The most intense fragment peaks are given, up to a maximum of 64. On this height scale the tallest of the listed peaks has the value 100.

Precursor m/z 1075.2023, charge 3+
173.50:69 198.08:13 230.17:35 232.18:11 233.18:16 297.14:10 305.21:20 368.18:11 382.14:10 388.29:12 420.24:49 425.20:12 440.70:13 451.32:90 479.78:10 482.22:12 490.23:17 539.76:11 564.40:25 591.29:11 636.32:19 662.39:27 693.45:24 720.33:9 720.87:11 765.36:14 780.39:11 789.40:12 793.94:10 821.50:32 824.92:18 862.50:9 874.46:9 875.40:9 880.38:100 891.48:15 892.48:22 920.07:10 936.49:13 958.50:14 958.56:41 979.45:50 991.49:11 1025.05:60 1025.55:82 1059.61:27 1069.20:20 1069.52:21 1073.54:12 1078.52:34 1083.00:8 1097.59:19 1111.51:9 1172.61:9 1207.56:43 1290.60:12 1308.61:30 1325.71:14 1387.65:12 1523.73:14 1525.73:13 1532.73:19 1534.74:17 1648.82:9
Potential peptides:
#1 (+304.21)-DSEEDVVETPAVAHDEHTHQEIK(+304.21) (prob. 0.99)
Molecular formula: C125[13C]14H217N33[15N]4O50; Monoisotopic mass: 3222.5926 Da; Explained intensity: 56%; Protein: Dihydrolipoamide acetyltransferase component of pyruvate dehydrogenase complex (Dbt, F7EMY8); Residues: 145-167; Stretches of unproven order: S2-E3, P10-A11, E16-H17
Peak identities: 880.38 (b5+), 451.32 (y1+), 979.45 (b6+), 420.24 (b1+), 1207.56 (b8+), 958.56 (y5+), 1078.52 (b7+), 821.50 (y4+), 1308.61 (b9+), 1059.61 (y6+), 564.40 (y2+), 693.45 (y3+), 1069.20 (parent-H2O+++), 305.21 (whole tag), 636.32 (b3+), 824.92 (y11++), 958.50 (y14++), 765.36 (b4+), 1325.71 (y8+), 789.40 (y10++), 1073.54 (y16++), 1290.60 (b9-H2O+), 1387.65 (b10-H2O+), 720.87 (y9++), 780.39 (y10-H2O++), 591.29 (internal PAVAHD), 479.78 (y5++), 382.14 (internal HDE), 1172.61 (y18++), 874.46 (y12++), 1648.82 (y11+), 1083.00 (b17++)

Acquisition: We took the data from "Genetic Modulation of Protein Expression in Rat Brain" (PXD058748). The specimen is from Rattus norvegicus. Sample conditions: material: whole brain. Protease: trypsin. The mass spectrometer used was Orbitrap Fusion, with HCD as the fragmentation method.